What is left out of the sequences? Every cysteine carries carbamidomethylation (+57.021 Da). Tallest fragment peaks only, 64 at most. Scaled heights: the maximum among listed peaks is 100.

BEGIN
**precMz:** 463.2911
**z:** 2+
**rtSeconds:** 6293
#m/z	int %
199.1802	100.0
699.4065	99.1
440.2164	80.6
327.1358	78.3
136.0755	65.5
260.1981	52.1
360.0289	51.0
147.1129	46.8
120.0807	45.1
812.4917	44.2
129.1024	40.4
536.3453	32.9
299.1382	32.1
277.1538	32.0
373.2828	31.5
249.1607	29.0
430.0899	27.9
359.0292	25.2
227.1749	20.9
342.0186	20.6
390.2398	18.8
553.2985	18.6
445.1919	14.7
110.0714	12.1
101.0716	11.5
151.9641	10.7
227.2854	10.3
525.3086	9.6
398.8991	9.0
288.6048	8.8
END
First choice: ILYYILK (70%); alternatively LLYYLLK (30%)
Precursor neutral mass: 924.568 Da
Assigned peaks under the best match:
ion	m/z
y1+	147.1129
y2+	260.1981
y3+	373.2828
y4+	536.3453
y5+	699.4065
y6+	812.4917
b2+	227.1749
b3+	390.2398
b4+	553.2985
y1-H2O+	129.1024
a2+	199.1802
a4+	525.3086
internal-LY-CO	249.1607
internal-LY	277.1538
internal-YY-CO	299.1382
internal-YY	327.1358
internal-LYY	440.2164
Y immonium	136.0755

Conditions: The sample is from Saccharomyces cerevisiae. Recorded for this sample: material: mitochondria. The proteins were cleaved with trypsin. What were the spectra measured on? Orbitrap Exploris 480.